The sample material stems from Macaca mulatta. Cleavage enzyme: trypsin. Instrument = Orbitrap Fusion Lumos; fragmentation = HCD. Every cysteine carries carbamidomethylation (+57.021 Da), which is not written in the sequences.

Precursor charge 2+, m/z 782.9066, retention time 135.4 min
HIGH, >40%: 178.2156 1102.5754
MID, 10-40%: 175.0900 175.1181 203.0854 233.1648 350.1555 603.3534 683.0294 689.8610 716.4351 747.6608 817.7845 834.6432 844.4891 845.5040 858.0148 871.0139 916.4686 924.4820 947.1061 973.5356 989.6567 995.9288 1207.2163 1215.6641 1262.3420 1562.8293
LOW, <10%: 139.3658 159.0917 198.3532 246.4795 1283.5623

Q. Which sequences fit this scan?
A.
1. AMFIEEQLSLLDR (0.99)

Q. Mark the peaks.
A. a2 = 175.0900, y1 = 175.1181, b2 = 203.0854, b3 = 350.1555, y5 = 603.3534, y6 = 716.4351, y7 = 844.4891, y8 = 973.5356, y9 = 1102.5754, y10 = 1215.6641

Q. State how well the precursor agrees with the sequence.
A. From the calculated m/z, 782.9056, an error of +1.3 ppm follows.